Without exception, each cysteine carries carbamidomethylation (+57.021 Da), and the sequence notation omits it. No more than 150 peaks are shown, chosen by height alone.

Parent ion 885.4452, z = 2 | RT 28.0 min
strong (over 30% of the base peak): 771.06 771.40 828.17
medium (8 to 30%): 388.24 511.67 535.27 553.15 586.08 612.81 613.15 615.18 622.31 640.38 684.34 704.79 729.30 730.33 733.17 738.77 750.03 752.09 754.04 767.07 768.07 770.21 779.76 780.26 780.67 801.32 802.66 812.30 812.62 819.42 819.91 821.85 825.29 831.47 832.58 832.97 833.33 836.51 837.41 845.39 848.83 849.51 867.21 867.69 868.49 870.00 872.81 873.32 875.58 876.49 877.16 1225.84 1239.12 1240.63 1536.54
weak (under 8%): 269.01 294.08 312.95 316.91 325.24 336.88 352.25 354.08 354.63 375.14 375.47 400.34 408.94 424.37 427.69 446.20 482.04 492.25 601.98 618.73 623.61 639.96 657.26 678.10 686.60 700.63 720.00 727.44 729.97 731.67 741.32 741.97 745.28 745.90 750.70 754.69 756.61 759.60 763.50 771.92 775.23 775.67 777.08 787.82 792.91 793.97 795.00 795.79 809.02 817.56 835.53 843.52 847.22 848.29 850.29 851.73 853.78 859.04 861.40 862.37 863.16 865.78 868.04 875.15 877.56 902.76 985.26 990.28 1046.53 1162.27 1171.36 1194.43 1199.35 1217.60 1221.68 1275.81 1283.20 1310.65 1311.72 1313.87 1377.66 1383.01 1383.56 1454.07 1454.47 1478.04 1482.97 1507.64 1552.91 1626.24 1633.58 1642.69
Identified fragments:
ion	m/z
y17++	828.17
y16-H2O++	771.06
prec-H2O++	876.49
y7	730.33
b17++	812.62
y8	845.39
y4	388.24
y15++	729.30
b4-H2O	352.25
Shortlist:
1) NPTGSGPQSVDRADAVAK: near certain, 99%
Modifications: none; Calculated mass: 1768.8704 Da; Error: +3.1 ppm; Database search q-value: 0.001

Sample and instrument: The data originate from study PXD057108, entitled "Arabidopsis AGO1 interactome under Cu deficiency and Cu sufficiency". Organism: Arabidopsis thaliana. Conditions of this sample: strain: Col-0; material: seedlings; time: 12 days growth; extract: Strep-Tactin affinity purification of TST-AGO1 complexes. The protease used was trypsin. Run on Orbitrap Fusion, fragmented with CID. Low-resolution MS/MS; allow 0.5 m/z on fragment masses.